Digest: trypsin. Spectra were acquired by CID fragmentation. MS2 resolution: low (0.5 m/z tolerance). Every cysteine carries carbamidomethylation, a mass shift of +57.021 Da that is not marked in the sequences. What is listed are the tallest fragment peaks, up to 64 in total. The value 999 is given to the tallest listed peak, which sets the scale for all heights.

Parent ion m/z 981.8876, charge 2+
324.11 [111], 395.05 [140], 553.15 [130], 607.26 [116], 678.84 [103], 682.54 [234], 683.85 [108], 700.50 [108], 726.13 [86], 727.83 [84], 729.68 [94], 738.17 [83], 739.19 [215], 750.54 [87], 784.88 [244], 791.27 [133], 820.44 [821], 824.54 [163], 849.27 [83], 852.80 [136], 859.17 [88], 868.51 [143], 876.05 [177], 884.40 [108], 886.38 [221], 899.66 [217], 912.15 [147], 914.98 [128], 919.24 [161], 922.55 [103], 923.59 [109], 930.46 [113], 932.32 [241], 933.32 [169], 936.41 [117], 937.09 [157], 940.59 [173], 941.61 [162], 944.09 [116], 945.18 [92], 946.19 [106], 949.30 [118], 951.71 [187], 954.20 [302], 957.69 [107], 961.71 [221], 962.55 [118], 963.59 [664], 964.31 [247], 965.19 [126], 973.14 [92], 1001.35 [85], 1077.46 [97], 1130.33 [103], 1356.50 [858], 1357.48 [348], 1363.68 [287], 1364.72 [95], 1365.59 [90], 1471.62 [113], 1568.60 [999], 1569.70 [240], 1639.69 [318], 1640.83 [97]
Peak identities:
  553.15 y(5)
  739.19 y(7) +GE
  886.38 y(8) +F
  1001.35 y(9) +D
  1130.33 y(10) +E
  1356.50 y(12) +PE
  678.84 y(12)++
  1471.62 y(13) +D
  1568.60 y(14) +P
  784.88 y(14)++
  1639.69 y(15) +A
  820.44 y(15)++
  324.11 b(2) +YC
  395.05 b(3) +A
  607.26 b(5) +PD
  1077.46 b(9)
  973.14 precursor-H2O++
  1357.48 y(12) 13C
  1569.70 y(14) 13C
  1640.83 y(15) 13C
Peptide: YCAPDPEEDFGEGYEGK
Match confidence: 99%
Next best: none
Modified residues: only the fixed ones
Formula: C85H115N19O33S
Calculated monoisotopic mass: 1961.7625 Da
Precursor error: -1.0 ppm
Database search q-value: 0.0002